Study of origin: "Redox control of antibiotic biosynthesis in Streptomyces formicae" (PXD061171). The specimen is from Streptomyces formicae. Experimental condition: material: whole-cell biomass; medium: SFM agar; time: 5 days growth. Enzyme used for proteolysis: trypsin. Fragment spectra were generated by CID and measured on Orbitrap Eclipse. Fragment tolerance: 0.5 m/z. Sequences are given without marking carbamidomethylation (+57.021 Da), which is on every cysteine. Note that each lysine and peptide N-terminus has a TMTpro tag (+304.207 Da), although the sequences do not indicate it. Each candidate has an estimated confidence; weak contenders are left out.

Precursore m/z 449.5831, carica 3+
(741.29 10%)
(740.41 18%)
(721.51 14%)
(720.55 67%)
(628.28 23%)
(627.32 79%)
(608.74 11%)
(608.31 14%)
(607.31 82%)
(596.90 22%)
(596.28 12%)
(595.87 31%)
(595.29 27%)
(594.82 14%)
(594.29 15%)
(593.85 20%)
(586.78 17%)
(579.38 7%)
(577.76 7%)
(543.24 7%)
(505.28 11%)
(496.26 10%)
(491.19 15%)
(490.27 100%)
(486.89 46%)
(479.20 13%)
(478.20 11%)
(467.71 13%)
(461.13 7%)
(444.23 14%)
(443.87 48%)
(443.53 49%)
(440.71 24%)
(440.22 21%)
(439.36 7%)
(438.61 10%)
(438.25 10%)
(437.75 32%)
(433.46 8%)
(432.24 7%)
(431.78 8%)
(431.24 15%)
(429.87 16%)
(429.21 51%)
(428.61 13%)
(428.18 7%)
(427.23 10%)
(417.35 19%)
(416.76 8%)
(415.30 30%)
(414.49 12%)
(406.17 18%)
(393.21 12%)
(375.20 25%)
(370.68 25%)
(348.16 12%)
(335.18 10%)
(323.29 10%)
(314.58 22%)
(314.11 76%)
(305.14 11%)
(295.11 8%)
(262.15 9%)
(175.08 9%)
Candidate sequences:
1. SSQLHDLSR [99%]
Explained intensity: 55%
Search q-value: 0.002
Protein match: Oxidoreductase (KY5_4724, A0A291QDQ1)
Protein positions: 169-177
Taxon: Streptomyces formicae
Measured neutral mass: 1345.727 Da
Peptide ends: one end was not made by the enzyme
Order not fixed by the main ion series: S1-S2
Peaks accounted for: 175.08 -> y1, 262.15 -> y2, 375.20 -> y3, 490.27 -> y4, 627.32 -> y5, 314.11 -> y5^2+, 740.41 -> y6, 370.68 -> y6^2+, 479.20 -> b2, 607.31 -> b3, 720.55 -> b4, 429.21 -> b5^2+, 486.89 -> b6^2+, 543.24 -> b7^2+, 586.78 -> b8^2+, 577.76 -> b8-H2O^2+, 579.38 -> a3, 443.53 -> p-H2O^3+, 491.19 -> y4 isotope, 608.31 -> b3 isotope, 628.28 -> y5 isotope, 721.51 -> b4 isotope, 741.29 -> y6 isotope